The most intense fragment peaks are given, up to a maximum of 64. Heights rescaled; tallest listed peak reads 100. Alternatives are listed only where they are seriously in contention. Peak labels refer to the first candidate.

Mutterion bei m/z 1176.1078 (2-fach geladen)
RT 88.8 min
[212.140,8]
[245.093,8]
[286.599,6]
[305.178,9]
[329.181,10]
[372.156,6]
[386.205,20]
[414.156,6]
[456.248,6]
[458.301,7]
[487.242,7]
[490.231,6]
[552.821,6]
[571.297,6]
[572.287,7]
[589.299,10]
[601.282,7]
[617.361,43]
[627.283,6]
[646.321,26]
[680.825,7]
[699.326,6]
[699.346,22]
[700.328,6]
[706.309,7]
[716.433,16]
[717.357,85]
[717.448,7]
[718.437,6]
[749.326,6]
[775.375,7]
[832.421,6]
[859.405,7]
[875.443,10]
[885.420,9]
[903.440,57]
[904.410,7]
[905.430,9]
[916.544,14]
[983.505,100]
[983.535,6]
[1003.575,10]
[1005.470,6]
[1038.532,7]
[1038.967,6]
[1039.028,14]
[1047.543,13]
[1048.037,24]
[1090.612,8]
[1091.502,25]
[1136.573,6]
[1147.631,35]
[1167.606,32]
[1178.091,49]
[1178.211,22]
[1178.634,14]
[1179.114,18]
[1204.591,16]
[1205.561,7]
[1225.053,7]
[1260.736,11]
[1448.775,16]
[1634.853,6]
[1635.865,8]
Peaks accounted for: 305.178 y3 +ASK; 617.361 y6 +AQL; 716.433 y7 +V; 916.544 y9 +SL; 1003.575 y10 +S; 1090.612 y11 +S; 1147.631 y12 +G; 1260.736 y13 +I; 1448.775 y15 +GM; 1634.853 y16 +W; 983.505 y19 2+ +PYA; 1047.543 y20 2+ +Q; 386.205 b4; 646.321 b6 +PY; 717.357 b7 +A; 903.440 b8 +W; 1091.502 b10 +GM; 1204.591 b11 +I; 1038.532 y20-H2O 2+; 1039.028 y20-NH3 2+; 699.346 b7-H2O; 700.328 b7-NH3; 885.420 b8-H2O; 875.443 a8; 1167.606 p-NH3 2+; 329.181 TVQ internal; 1048.037 y20 2+ iso1; 1635.865 y16 iso1
Putative peptide: GTVQPYAWGMIGSSSLVAQLASK (almost certain, 99%)
Formula: C105H167N27O32S | Calculated mass: 2350.1991 Da | Error: +0.8 ppm | Matched intensity: 67% | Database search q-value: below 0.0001 | Order taken from the database: G1-V3, P5-Y6, G9-M10, S15-L16, A18-L20, A21-K23

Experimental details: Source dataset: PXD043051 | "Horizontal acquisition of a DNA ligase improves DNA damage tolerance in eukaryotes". Sample organism: Adineta vaga. Sample details: material: whole animal soluble protein extract. The proteins underwent trypsin digestion. The measurements were made on timsTOF Pro.